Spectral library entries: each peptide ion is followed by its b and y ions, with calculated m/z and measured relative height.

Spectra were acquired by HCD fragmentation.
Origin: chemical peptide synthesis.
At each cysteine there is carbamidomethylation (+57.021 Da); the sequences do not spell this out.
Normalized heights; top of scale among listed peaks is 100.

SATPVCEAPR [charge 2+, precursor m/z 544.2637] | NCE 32
m/z = 414.705 int = 100 label = y7^2+
m/z = 828.403 int = 93 label = y7
m/z = 632.282 int = 55 label = y5
m/z = 465.229 int = 32 label = y8^2+
m/z = 159.076 int = 27 label = b2
m/z = 731.350 int = 23 label = y6
m/z = 260.124 int = 19 label = b3
m/z = 472.251 int = 11 label = y4
m/z = 343.209 int = 9 label = y3
m/z = 929.451 int = 9 label = y8
m/z = 272.172 int = 7 label = y2
m/z = 366.179 int = 4 label = y6^2+
m/z = 175.119 int = 2 label = y1
m/z = 316.645 int = 2 label = y5^2+

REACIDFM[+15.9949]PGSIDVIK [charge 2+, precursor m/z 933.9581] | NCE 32
m/z = 1039.434 int = 100 label = b8
m/z = 745.330 int = 66 label = b6
m/z = 260.197 int = 49 label = y2
m/z = 147.113 int = 46 label = y1
m/z = 892.398 int = 34 label = b7
m/z = 828.483 int = 28 label = y8
m/z = 1508.651 int = 27 label = b13
m/z = 474.292 int = 24 label = y4
m/z = 359.265 int = 23 label = y3
m/z = 630.303 int = 16 label = b5
m/z = 520.220 int = 13 label = b8^2+
m/z = 1607.719 int = 12 label = b14
m/z = 754.829 int = 11 label = b13^2+
m/z = 1280.540 int = 7 label = b11
m/z = 640.774 int = 7 label = b11^2+
m/z = 1122.586 int = 6 label = y10
m/z = 517.219 int = 6 label = b4
m/z = 587.376 int = 6 label = y5
m/z = 597.258 int = 5 label = b10^2+
m/z = 1193.508 int = 5 label = b10
m/z = 1720.803 int = 5 label = b15
m/z = 1393.624 int = 4 label = b12
m/z = 804.363 int = 4 label = b14^2+
m/z = 357.188 int = 4 label = b3
m/z = 286.151 int = 3 label = b2
m/z = 731.430 int = 2 label = y7
m/z = 1237.613 int = 2 label = y11
m/z = 860.905 int = 1 label = b15^2+
m/z = 697.316 int = 1 label = b12^2+
m/z = 568.747 int = 1 label = b9^2+

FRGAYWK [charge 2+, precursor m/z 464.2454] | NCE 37
m/z = 567.293 int = 100 label = y4
m/z = 595.299 int = 74 label = b5
m/z = 147.113 int = 29 label = y1
m/z = 432.235 int = 29 label = b4
m/z = 284.150 int = 12 label = y4^2+
m/z = 304.177 int = 10 label = b2
m/z = 781.378 int = 10 label = b6
m/z = 333.192 int = 9 label = y2
m/z = 298.153 int = 4 label = b5^2+
m/z = 361.198 int = 4 label = b3
m/z = 624.314 int = 4 label = y5
m/z = 496.255 int = 1 label = y3
m/z = 780.415 int = 1 label = y6
m/z = 216.621 int = 1 label = b4^2+

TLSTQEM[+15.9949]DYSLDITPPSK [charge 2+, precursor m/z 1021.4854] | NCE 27
m/z = 428.250 int = 100 label = y4
m/z = 529.298 int = 25 label = y5
m/z = 957.525 int = 16 label = y9
m/z = 1382.651 int = 14 label = y12
m/z = 1511.693 int = 13 label = y13
m/z = 1235.615 int = 10 label = y11
m/z = 757.409 int = 10 label = y7
m/z = 331.198 int = 7 label = y3
m/z = 1120.589 int = 7 label = y10
m/z = 215.139 int = 6 label = b2
m/z = 914.419 int = 6 label = y16^2+
m/z = 870.493 int = 6 label = y8
m/z = 1400.589 int = 5 label = b12
m/z = 1614.720 int = 4 label = b14
m/z = 660.320 int = 4 label = b6
m/z = 870.903 int = 3 label = y15^2+
m/z = 922.382 int = 3 label = b8
m/z = 820.380 int = 3 label = y14^2+
m/z = 531.277 int = 3 label = b5
m/z = 1085.446 int = 3 label = b9
m/z = 302.171 int = 3 label = b3
m/z = 642.382 int = 3 label = y6
m/z = 1639.752 int = 3 label = y14
m/z = 1513.673 int = 2 label = b13
m/z = 1827.832 int = 2 label = y16
m/z = 403.219 int = 1 label = b4
m/z = 1740.800 int = 1 label = y15
m/z = 1172.478 int = 1 label = b10
m/z = 1285.562 int = 1 label = b11
m/z = 234.145 int = 1 label = y2
m/z = 147.113 int = 1 label = y1

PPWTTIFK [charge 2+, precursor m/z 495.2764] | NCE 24
m/z = 446.750 int = 100 label = y7^2+
m/z = 892.493 int = 33 label = y7
m/z = 147.113 int = 24 label = y1
m/z = 696.372 int = 20 label = b6
m/z = 843.440 int = 15 label = b7
m/z = 294.181 int = 14 label = y2
m/z = 795.440 int = 11 label = y6
m/z = 195.113 int = 7 label = b2
m/z = 398.224 int = 7 label = y6^2+
m/z = 609.361 int = 6 label = y5
m/z = 583.287 int = 6 label = b5
m/z = 381.192 int = 3 label = b3

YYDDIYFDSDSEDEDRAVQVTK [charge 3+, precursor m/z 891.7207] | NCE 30
m/z = 1002.445 int = 100 label = y17^2+
m/z = 920.913 int = 50 label = y16^2+
m/z = 1174.014 int = 41 label = y20^2+
m/z = 847.379 int = 31 label = y15^2+
m/z = 557.188 int = 30 label = b4
m/z = 789.866 int = 23 label = y14^2+
m/z = 327.134 int = 18 label = b2
m/z = 1116.501 int = 17 label = y19^2+
m/z = 1058.987 int = 16 label = y18^2+
m/z = 248.160 int = 13 label = y2
m/z = 442.161 int = 11 label = b3
m/z = 147.113 int = 9 label = y1
m/z = 688.836 int = 9 label = y12^2+
m/z = 1255.546 int = 8 label = y21^2+
m/z = 475.287 int = 7 label = y4
m/z = 670.272 int = 7 label = b5
m/z = 347.229 int = 4 label = y3
m/z = 1376.665 int = 4 label = y12
m/z = 1693.751 int = 3 label = y15
m/z = 1045.564 int = 2 label = y9
m/z = 1578.724 int = 2 label = y14
m/z = 1160.591 int = 2 label = y10
m/z = 1491.692 int = 2 label = y13
m/z = 801.494 int = 2 label = y7

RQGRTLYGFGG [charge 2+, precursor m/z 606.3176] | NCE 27
m/z = 1055.527 int = 100 label = y10
m/z = 540.291 int = 90 label = b9^2+
m/z = 280.129 int = 67 label = y3
m/z = 568.802 int = 65 label = b10^2+
m/z = 133.061 int = 48 label = y2
m/z = 438.246 int = 41 label = b7^2+
m/z = 356.714 int = 38 label = b6^2+
m/z = 500.214 int = 33 label = y5
m/z = 337.151 int = 33 label = y4
m/z = 466.757 int = 33 label = b8^2+
m/z = 927.468 int = 32 label = y9
m/z = 498.290 int = 30 label = b4
m/z = 285.167 int = 21 label = b2
m/z = 300.172 int = 18 label = b5^2+

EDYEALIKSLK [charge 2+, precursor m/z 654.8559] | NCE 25
m/z = 532.821 int = 100 label = y9^2+
m/z = 772.529 int = 65 label = y7
m/z = 588.408 int = 41 label = y5
m/z = 701.492 int = 39 label = y6
m/z = 901.572 int = 37 label = y8
m/z = 475.324 int = 34 label = y4
m/z = 245.077 int = 29 label = b2
m/z = 347.229 int = 29 label = y3
m/z = 590.335 int = 24 label = y10^2+
m/z = 147.113 int = 20 label = y1
m/z = 1064.635 int = 19 label = y9
m/z = 721.304 int = 18 label = b6
m/z = 408.140 int = 17 label = b3
m/z = 608.220 int = 15 label = b5
m/z = 537.183 int = 13 label = b4
m/z = 834.388 int = 11 label = b7
m/z = 1049.515 int = 7 label = b9
m/z = 1162.599 int = 6 label = b10
m/z = 260.197 int = 6 label = y2
m/z = 451.289 int = 5 label = y8^2+
m/z = 386.768 int = 2 label = y7^2+
m/z = 962.483 int = 2 label = b8
m/z = 525.261 int = 2 label = b9^2+
m/z = 1179.662 int = 1 label = y10

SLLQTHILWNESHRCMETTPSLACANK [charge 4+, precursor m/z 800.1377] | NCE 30
m/z = 860.429 int = 100 label = y8
m/z = 430.718 int = 65 label = y8^2+
m/z = 201.123 int = 34 label = b2
m/z = 763.377 int = 33 label = y7
m/z = 563.261 int = 24 label = y5
m/z = 676.345 int = 16 label = y6
m/z = 712.675 int = 15 label = b17^3+
m/z = 746.358 int = 14 label = b18^3+
m/z = 492.223 int = 14 label = y4
m/z = 999.809 int = 12 label = y25^3+
m/z = 961.477 int = 11 label = y9
m/z = 1068.509 int = 10 label = b17^2+
m/z = 793.457 int = 10 label = b7
m/z = 931.919 int = 9 label = y16^2+
m/z = 1169.557 int = 9 label = b19^2+
m/z = 780.040 int = 9 label = b19^3+
m/z = 1053.462 int = 9 label = y18^2+
m/z = 906.541 int = 8 label = b8
m/z = 919.428 int = 8 label = y23^3+
m/z = 1062.525 int = 7 label = y10
m/z = 261.156 int = 7 label = y2
m/z = 1203.043 int = 7 label = y20^2+
m/z = 314.207 int = 7 label = b3
m/z = 680.373 int = 7 label = b6
m/z = 147.113 int = 6 label = y1
m/z = 481.242 int = 6 label = y9^2+
m/z = 996.440 int = 6 label = y17^2+
m/z = 885.746 int = 6 label = y22^3+
m/z = 1119.033 int = 6 label = b18^2+
m/z = 332.193 int = 6 label = y3
m/z = 962.114 int = 6 label = y24^3+
m/z = 841.402 int = 5 label = b21^3+
m/z = 1146.501 int = 5 label = y19^2+
m/z = 956.119 int = 4 label = b24^3+
m/z = 858.452 int = 3 label = b14^2+
m/z = 888.403 int = 2 label = y15^2+
m/z = 669.661 int = 2 label = b16^3+
m/z = 442.266 int = 2 label = b4
m/z = 543.314 int = 1 label = b5

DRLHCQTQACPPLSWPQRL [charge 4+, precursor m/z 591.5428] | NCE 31
m/z = 513.314 int = 100 label = y4
m/z = 635.774 int = 94 label = b10^2+
m/z = 786.426 int = 59 label = y6
m/z = 555.759 int = 45 label = b9^2+
m/z = 547.311 int = 24 label = y9^2+
m/z = 520.241 int = 23 label = b8^2+
m/z = 699.394 int = 21 label = y5
m/z = 132.102 int = 19 label = y1
m/z = 257.161 int = 18 label = y4^2+
m/z = 1270.542 int = 9 label = b10
m/z = 370.842 int = 9 label = b9^3+
m/z = 899.510 int = 8 label = y7
m/z = 789.369 int = 8 label = b13^2+
m/z = 832.885 int = 8 label = b14^2+
m/z = 996.562 int = 7 label = y8
m/z = 416.262 int = 7 label = y3
m/z = 424.185 int = 7 label = b10^3+
m/z = 684.301 int = 6 label = b11^2+
m/z = 522.278 int = 5 label = b4
m/z = 456.536 int = 5 label = b11^3+
m/z = 1110.511 int = 4 label = b9
m/z = 456.211 int = 4 label = b7^2+
m/z = 732.827 int = 4 label = b12^2+
m/z = 555.593 int = 3 label = b14^3+
m/z = 347.163 int = 3 label = b8^3+
m/z = 350.200 int = 3 label = y5^2+
m/z = 405.687 int = 3 label = b6^2+
m/z = 498.785 int = 2 label = y8^2+
m/z = 288.203 int = 2 label = y2

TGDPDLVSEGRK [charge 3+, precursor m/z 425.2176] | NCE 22
m/z = 500.775 int = 100 label = y9^2+
m/z = 558.288 int = 71 label = y10^2+
m/z = 586.799 int = 71 label = y11^2+
m/z = 564.270 int = 33 label = b11^2+
m/z = 159.076 int = 22 label = b2
m/z = 576.310 int = 21 label = y5
m/z = 274.103 int = 18 label = b3
m/z = 147.113 int = 16 label = y1
m/z = 599.267 int = 9 label = b6
m/z = 338.193 int = 7 label = y6^2+

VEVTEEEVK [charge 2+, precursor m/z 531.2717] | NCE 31
m/z = 229.118 int = 100 label = b2
m/z = 833.425 int = 99 label = y7
m/z = 734.357 int = 58 label = y6
m/z = 962.468 int = 27 label = y8
m/z = 633.309 int = 15 label = y5
m/z = 504.266 int = 10 label = y4
m/z = 246.181 int = 9 label = y2
m/z = 147.113 int = 7 label = y1
m/z = 328.187 int = 7 label = b3
m/z = 367.682 int = 5 label = y6^2+
m/z = 375.224 int = 4 label = y3
m/z = 417.216 int = 4 label = y7^2+
m/z = 687.320 int = 4 label = b6
m/z = 429.234 int = 2 label = b4
m/z = 481.737 int = 1 label = y8^2+
m/z = 558.277 int = 1 label = b5

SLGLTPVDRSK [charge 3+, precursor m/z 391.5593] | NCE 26
m/z = 486.777 int = 100 label = y9^2+
m/z = 701.394 int = 95 label = y6
m/z = 351.201 int = 77 label = y6^2+
m/z = 401.725 int = 58 label = y7^2+
m/z = 201.123 int = 27 label = b2
m/z = 802.442 int = 13 label = y7
m/z = 604.341 int = 10 label = y5
m/z = 505.273 int = 10 label = y4
m/z = 390.246 int = 6 label = y3
m/z = 543.319 int = 5 label = y10^2+
m/z = 258.145 int = 5 label = b3
m/z = 458.267 int = 3 label = y8^2+
m/z = 147.113 int = 1 label = y1
m/z = 472.277 int = 1 label = b5
m/z = 195.627 int = 1 label = y3^2+
m/z = 302.674 int = 1 label = y5^2+
m/z = 234.145 int = 1 label = y2